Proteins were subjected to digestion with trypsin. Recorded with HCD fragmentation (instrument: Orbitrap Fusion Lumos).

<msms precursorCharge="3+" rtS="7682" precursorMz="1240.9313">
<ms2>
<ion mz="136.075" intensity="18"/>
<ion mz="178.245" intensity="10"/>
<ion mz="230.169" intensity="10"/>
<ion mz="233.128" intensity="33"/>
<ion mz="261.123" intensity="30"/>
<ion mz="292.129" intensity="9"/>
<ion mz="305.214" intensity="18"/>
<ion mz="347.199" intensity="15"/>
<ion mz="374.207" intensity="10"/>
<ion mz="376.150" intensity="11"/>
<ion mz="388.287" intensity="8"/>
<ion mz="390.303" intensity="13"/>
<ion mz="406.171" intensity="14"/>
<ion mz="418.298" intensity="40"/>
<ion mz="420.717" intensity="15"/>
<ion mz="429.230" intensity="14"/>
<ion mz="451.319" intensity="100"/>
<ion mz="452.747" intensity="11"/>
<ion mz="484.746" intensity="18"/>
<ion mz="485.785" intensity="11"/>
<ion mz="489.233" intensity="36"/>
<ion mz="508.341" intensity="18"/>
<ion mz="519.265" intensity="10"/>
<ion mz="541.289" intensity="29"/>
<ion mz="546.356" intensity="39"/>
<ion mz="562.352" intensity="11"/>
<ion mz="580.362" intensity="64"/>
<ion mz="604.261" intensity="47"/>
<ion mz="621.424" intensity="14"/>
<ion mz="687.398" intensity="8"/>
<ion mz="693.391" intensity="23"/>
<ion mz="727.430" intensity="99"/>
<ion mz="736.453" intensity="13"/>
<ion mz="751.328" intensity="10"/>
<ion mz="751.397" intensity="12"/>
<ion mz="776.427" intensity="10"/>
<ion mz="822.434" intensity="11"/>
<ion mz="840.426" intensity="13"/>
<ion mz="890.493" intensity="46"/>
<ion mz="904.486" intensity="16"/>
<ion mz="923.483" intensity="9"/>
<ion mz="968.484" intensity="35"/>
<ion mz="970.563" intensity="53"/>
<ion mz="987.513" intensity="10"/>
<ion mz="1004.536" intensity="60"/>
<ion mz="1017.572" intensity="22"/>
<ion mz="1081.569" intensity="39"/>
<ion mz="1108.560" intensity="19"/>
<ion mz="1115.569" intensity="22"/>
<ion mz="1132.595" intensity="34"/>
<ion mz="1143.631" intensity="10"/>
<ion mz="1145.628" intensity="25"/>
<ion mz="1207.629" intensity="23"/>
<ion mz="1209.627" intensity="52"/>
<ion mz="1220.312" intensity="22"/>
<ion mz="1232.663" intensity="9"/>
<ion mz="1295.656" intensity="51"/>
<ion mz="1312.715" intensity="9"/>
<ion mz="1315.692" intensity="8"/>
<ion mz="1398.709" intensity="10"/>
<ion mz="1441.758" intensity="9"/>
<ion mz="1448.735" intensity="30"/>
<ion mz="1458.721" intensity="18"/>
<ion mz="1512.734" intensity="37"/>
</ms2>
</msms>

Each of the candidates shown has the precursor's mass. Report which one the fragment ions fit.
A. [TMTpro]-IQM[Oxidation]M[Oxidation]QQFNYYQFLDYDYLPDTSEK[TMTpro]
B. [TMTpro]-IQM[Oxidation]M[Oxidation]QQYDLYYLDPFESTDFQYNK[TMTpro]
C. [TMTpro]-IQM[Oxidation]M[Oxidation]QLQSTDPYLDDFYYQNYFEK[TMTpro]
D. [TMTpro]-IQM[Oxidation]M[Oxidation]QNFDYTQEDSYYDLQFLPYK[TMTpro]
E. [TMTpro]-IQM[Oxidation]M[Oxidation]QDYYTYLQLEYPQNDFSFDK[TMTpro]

Result: C, [TMTpro]-IQM[Oxidation]M[Oxidation]QLQSTDPYLDDFYYQNYFEK[TMTpro].

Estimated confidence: almost certain
Labelled peaks: y1 (451.319); y2 (580.362); y3 (727.430); y4 (890.493); y5 (1004.536); y6 (1132.595); y7 (1295.656); y8 (1458.721); b1 (418.298); b2 (546.356); b3 (693.391); b4 (840.426); b5 (968.484); b6 (1081.569); b7 (1209.627); b10 (1512.734); y2-H2O (562.352); y5-NH3 (987.513); y6-NH3 (1115.569); b4-CH4SO (776.427); b5-CH4SO (904.486); b6-CH4SO (1017.572); b7-CH4SO (1145.628); b8-CH4SO (1232.663); b10-CH4SO (1448.735); a1 (390.303); int. PY-CO (233.128); int. PY (261.123); int. YQ (292.129); int. PYL (374.207); int. DPY (376.150); int. YQN (406.171); int. DPYL (489.233); int. PYLDD (604.261); int. PYLDDF (751.328); Y immonium (136.075); intact tag (305.214)